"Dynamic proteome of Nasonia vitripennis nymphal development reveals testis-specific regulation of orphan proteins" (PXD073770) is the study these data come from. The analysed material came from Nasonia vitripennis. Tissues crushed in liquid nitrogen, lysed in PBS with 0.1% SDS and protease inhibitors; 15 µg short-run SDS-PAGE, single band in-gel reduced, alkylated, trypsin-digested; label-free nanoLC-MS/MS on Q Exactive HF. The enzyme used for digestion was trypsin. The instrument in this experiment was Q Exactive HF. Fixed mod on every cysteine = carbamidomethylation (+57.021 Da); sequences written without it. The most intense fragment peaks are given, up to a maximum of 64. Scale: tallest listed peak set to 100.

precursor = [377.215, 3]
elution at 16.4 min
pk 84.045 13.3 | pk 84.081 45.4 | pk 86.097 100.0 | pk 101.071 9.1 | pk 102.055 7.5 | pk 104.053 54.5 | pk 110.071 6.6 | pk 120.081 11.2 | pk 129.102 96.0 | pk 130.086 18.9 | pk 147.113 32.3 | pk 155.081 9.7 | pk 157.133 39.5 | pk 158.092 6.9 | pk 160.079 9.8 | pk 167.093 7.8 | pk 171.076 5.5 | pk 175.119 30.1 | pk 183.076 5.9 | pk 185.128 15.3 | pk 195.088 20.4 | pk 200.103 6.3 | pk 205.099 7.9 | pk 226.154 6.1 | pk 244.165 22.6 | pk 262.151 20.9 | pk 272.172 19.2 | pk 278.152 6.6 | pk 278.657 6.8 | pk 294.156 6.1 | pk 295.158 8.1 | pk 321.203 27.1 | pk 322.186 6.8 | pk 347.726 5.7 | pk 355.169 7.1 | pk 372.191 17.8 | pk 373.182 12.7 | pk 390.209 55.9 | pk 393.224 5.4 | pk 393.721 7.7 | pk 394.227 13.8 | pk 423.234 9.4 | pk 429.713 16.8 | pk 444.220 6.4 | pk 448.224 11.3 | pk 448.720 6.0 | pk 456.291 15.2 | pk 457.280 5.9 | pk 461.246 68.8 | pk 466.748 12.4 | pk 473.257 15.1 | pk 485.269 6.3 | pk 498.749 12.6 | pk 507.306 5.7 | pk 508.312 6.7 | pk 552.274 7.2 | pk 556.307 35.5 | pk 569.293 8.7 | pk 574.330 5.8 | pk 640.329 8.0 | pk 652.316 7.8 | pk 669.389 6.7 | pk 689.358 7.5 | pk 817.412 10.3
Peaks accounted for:
y_1 +R	175.119
y_2 +S	262.151
y_3 +Q	390.209
y_4 +A	461.246
y_5 +L	574.330
y_6 +D	689.358
y_7 +Q	817.412
y_8++ +K	473.257
b_2 +AL	185.128
b_5 +KQD	556.307
b_5++	278.657
b_6 +L	669.389
y_1-NH3	158.092
y_3-NH3	373.182
y_4-NH3	444.220
a_2	157.133
internal LKQD	485.269
Q-NH3 immonium	84.045
K-NH3 immonium	84.081
L/I immonium	86.097
Q immonium	101.071
Best hit: ALKQDLAQSR
Chance of being right: 0.99
Competing matches: none found
Modified residues: none; Molecular formula: C47H84N16O16; Calculated mass: 1128.6251 Da; Bond coverage: 8 of 9; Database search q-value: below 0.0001; Order not fixed by the main ion series: A1-L2